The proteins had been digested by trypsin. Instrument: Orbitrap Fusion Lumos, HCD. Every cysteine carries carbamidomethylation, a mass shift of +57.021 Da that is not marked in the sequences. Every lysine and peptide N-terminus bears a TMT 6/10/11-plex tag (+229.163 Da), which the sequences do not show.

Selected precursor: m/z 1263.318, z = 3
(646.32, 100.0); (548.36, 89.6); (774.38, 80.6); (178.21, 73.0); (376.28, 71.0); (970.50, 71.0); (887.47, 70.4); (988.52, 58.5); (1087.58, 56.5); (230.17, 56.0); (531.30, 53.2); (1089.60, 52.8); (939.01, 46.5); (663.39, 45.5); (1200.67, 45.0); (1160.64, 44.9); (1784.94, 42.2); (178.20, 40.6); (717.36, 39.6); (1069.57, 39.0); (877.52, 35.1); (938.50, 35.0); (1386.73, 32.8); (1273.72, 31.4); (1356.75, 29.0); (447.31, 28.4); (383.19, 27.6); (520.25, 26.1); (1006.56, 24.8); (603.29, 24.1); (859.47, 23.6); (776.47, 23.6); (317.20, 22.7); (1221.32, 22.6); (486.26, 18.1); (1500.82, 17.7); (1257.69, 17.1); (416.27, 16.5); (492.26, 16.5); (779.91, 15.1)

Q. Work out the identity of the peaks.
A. 376.28 (y1+) | 447.31 (y2+) | 548.36 (y3+) | 663.39 (y4+) | 776.47 (y5+) | 877.52 (y6+) | 1006.56 (y7+) | 317.20 (b1+) | 416.27 (b2+) | 531.30 (b3+) | 646.32 (b4+) | 717.36 (b5+) | 774.38 (b6+) | 887.47 (b7+) | 988.52 (b8+) | 1087.58 (b9+) | 1200.67 (b10+) | 1257.69 (b11+) | 1386.73 (b12+) | 1784.94 (b16+) | 1089.60 (y8-CH4SO+) | 1160.64 (y9-CH4SO+) | 1273.72 (y10-CH4SO+) | 970.50 (b8-H2O+) | 1069.57 (b9-H2O+) | 859.47 (a7+) | 383.19 (GLDP internal) | 520.25 (PGLDH internal) | 230.17 (intact tag)

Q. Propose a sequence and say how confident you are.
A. SVDDAGITVIGELGLDPGLDHM(+15.99)LAM(+15.99)ETIDTAK, 0.98

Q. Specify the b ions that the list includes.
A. b1, b2, b3, b4, b5, b6, b7, b8, b9, b10, b11, b12 and b16.

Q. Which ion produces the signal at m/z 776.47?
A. The peak at m/z 776.47 is y5+: the last 5 residues (IDTAK), charge 1+.

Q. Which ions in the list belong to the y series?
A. y1, y2, y3, y4, y5, y6 and y7.

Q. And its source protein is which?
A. Alpha-aminoadipic semialdehyde synthase, mitochondrial (Aass, Q99K67), residues 589 to 620.